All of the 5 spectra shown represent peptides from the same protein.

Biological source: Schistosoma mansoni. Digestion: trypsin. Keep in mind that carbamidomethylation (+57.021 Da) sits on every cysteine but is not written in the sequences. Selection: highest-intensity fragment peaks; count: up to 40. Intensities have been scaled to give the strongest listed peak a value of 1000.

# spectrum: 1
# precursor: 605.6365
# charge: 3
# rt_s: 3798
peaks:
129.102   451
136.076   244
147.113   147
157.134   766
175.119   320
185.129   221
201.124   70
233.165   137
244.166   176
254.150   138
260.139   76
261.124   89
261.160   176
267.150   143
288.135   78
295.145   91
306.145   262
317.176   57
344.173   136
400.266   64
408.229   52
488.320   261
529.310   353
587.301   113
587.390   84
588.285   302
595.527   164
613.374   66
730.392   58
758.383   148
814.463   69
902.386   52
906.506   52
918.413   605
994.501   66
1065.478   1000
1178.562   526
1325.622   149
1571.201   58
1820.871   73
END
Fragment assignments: 147.113 [y1], 244.166 [y2], 400.266 [y3], 529.310 [y4], 758.383 [y6], 918.413 [y7], 1065.478 [y8], 1178.562 [y9], 1325.622 [y10], 185.129 [b2], 129.102 [y1-H2O], 254.150 [b3-H2O], 157.134 [a2], 201.124 [int(LS)], 233.165 [int(FL-CO)], 261.160 [int(FL)], 267.150 [int(FF-CO)], 288.135 [int(SAF-H2O)], 295.145 [int(FF)], 306.145 [int(SAF)], 408.229 [int(FFL)]
Sequence: ALSAFFLFCNDERPK, very high, 99%

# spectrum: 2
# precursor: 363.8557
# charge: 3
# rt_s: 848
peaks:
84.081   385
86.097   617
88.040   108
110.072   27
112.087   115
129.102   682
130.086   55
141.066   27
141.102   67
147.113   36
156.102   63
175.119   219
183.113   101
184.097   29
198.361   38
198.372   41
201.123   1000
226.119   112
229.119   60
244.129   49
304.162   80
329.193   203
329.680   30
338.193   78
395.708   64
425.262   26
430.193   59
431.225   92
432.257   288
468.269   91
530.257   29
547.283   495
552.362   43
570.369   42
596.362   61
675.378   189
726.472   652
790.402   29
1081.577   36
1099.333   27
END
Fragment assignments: 175.119 [y1], 304.162 [y2], 432.257 [y3], 547.283 [y4], 675.378 [y5], 338.193 [y5++], 790.402 [y6], 395.708 [y6++], 431.225 [y7++], 229.119 [b2], 530.257 [y4-NH3], 329.680 [y5-NH3++], 88.040 [a1], 201.123 [a2], 244.129 [int(DK)], 430.193 [int(ADKD)], 84.081 [imm(K-NH3)], 86.097 [imm(L/I)], 112.087 [imm(R-NH3)]
Sequence: DLADKDKER, very high, 99%

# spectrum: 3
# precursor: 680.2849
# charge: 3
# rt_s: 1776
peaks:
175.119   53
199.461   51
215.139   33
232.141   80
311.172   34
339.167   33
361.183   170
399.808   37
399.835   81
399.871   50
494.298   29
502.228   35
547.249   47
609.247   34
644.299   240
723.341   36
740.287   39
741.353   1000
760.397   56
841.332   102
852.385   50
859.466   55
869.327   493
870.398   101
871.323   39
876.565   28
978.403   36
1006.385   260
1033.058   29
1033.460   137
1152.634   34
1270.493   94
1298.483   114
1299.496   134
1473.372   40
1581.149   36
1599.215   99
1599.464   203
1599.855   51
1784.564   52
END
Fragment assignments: 175.119 [y1], 232.141 [y2], 361.183 [y3], 547.249 [y5], 644.299 [y6], 741.353 [y7], 870.398 [y8], 1033.460 [y9], 609.247 [b4], 740.287 [b5], 869.327 [b6], 1006.385 [b7], 1298.483 [b9], 723.341 [y7-H2O], 852.385 [y8-H2O], 841.332 [a6], 1270.493 [a9], 1299.496 [b9 iso1]
Sequence: YRCEMEHYEPPADEGR, very high, 99%

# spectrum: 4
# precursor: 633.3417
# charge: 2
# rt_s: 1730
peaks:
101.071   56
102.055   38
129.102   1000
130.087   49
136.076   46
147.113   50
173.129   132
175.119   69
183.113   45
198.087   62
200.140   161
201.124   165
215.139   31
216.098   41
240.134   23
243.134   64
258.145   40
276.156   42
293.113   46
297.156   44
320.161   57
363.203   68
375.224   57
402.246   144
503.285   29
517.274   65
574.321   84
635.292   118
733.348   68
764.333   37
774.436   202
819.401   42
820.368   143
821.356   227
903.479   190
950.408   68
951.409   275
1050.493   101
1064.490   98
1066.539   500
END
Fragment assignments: 147.113 [y1], 276.156 [y2], 375.224 [y3], 503.285 [y4], 574.321 [y5], 774.436 [y7], 903.479 [y8], 1066.539 [y9], 200.140 [b2], 363.203 [b3], 129.102 [y1-H2O], 130.087 [y1-NH3], 258.145 [y2-H2O], 183.113 [b2-NH3], 101.071 [imm(Q)], 102.055 [imm(E)], 136.076 [imm(Y)]
Sequence: AKYESLAQVEK, very high, 99%

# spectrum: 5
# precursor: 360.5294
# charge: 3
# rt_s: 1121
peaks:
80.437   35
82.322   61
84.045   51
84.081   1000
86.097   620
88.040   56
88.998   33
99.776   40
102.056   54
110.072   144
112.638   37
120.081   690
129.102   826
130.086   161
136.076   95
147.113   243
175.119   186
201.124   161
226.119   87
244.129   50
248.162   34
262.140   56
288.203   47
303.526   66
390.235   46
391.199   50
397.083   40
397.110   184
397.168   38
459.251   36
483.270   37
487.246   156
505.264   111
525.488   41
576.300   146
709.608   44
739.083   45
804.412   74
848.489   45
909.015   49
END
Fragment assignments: 147.113 [y1], 262.140 [y2], 390.235 [y3], 505.264 [y4], 576.300 [y5], 804.412 [y7], 391.199 [b3], 129.102 [y1-H2O], 130.086 [y1-NH3], 244.129 [y2-H2O], 84.081 [imm(K-NH3)], 86.097 [imm(L/I)], 88.040 [imm(D)], 120.081 [imm(F)]
Sequence: FKDLADKDK, very high, 99%

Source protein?
High mobility group B1 (HMGB1, Q6RYS1).

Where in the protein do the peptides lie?
FKDLADKDK (59-67), DLADKDKER (61-69), YRCEMEHYEPPADEGR (70-85), ALSAFFLFCNDERPK (99-113), AKYESLAQVEK (141-151).

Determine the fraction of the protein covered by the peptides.
53 of 176 residues, which is 30%.